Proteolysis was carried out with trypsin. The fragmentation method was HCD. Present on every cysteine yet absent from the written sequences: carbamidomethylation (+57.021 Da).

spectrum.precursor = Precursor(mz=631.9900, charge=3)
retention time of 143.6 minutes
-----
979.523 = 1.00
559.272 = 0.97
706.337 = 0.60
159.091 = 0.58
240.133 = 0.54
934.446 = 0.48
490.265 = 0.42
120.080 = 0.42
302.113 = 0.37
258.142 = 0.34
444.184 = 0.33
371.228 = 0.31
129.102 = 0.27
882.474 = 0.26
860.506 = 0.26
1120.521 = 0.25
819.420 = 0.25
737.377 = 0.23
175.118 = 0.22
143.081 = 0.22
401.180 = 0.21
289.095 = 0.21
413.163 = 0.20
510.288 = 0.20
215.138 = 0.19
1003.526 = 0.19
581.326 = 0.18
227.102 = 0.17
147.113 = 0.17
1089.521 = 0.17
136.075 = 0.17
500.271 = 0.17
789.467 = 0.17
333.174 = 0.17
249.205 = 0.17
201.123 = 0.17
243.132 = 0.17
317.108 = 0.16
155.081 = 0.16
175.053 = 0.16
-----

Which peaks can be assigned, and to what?
- y1 +K, 147.113
- y4 +YSL, 510.288
- y5 +A, 581.326
- y8 +GML, 882.474
- y9 +P, 979.523
- y9^2+, 490.265
- b2 +(+43.01)-TI, 258.142
- b3 +L, 371.228
- b4 +E, 500.271
- y1-H2O, 129.102
- b2-H2O, 240.133
- internal SND, 317.108
- immonium Y, 136.075

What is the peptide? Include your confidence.
(+43.01)-TILESNDVPGMLAYSLK
Confidence: 0.99